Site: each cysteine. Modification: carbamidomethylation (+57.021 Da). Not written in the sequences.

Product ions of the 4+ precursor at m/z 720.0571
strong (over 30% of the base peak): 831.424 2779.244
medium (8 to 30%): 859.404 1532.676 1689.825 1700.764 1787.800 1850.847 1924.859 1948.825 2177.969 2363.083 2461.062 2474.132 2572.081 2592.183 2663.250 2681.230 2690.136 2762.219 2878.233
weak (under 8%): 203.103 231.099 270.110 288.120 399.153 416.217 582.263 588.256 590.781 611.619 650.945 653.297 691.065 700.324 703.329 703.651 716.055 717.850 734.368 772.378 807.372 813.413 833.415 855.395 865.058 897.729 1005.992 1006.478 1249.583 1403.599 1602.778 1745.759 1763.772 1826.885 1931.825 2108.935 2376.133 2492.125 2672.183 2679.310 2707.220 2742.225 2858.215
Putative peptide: ADTEGKS[Phospho]PSHSSSNRPFT[Phospho]PPTSTGGSK
Assignment confidence: 45%
Also possible: ADTEGKS[Phospho]PSHSSS[Phospho]NRPFTPPTSTGGSK [35%]; ADTEGKS[Phospho]PSHSS[Phospho]SNRPFTPPTSTGGSK [5%]
The site of the modification is ambiguous.
Source protein: Mediator of RNA polymerase II transcription subunit 1 (MED1, Q15648); Protein positions: 1015-1041; Taxon: Homo sapiens; Neutral mass: 2876.199 Da
What each peak is for the leading candidate: 203.103 internal-TE-28; 231.099 internal-TE; 270.110 b3-18; 288.120 b3; 399.153 b4-18; 416.217 y9^2; 703.651 y20^3; 734.368 y8; 807.372 y15^2; 813.413 y9-18; 831.424 y9; 855.395 b9-98; 897.729 y25^3; 1005.992 y20-98^2; 1403.599 y26^2; 1602.778 y16-98; 1689.825 y17-98; 1700.764 y16; 1787.800 y17; 1826.885 y18-98; 1924.859 y18; 1948.825 b18-98; 2108.935 y20; 2177.969 y21-98; 2363.083 y23-98; 2461.062 y23; 2492.125 y24-98; 2572.081 y24-18

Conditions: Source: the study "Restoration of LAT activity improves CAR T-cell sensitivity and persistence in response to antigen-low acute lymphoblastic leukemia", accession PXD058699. The sample material stems from Homo sapiens. Peptides were generated by digestion with trypsin. Instrument of acquisition: Q Exactive HF-X. Where isotope peaks gave a fragment's charge, it was converted to its singly charged m/z.